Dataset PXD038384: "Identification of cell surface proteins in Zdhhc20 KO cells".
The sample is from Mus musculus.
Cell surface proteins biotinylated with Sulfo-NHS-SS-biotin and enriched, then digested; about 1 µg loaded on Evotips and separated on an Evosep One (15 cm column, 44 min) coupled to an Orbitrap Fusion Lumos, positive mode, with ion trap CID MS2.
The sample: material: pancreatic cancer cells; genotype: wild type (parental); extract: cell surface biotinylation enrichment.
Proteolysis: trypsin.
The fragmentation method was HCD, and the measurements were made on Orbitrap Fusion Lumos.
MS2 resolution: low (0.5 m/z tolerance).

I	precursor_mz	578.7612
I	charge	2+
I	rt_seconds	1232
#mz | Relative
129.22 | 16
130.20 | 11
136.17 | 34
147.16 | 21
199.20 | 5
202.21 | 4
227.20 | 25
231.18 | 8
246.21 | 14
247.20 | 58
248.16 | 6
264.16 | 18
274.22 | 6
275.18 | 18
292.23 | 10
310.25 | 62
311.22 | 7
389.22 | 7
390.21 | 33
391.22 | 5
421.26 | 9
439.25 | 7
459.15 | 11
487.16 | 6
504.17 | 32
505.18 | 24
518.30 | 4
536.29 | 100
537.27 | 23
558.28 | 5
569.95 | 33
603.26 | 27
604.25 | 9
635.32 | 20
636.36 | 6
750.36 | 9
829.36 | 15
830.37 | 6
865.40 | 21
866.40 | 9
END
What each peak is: {"y1 +K": 147.16, "y2 +Y": 310.25, "y3 +E": 439.25, "y4 +P": 536.29, "y5 +V": 635.32, "y6 +D": 750.36, "y7 +D": 865.40, "y1-H2O": 129.22, "y3-H2O": 421.26, "y4-H2O": 518.30, "b2-H2O": 274.22, "b2-NH3": 275.18, "b3-H2O": 389.22, "b3-NH3": 390.21, "b4-H2O": 504.17, "b5-H2O": 603.26, "b7-H2O": 829.36, "a2": 264.16, "b2 or y2-H2O": 292.23, "precursor-H2O^2": 569.95, "Y immonium": 136.17, "b3-NH3+i": 391.22, "y4+i": 537.27, "y5+i": 636.36, "y7+i": 866.40}
Hits:
#1 QYDDVPEYK, probability 0.99
Formula: C52H73N11O19; Calculated monoisotopic mass: 1155.5084 Da; Share of listed intensity explained: 73%; Bonds covered: 7 of 8; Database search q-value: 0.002; Protein: CD166 antigen (Alcam, Q61490); Taxon: Mus musculus; Residues the ladder does not order: Q1-Y2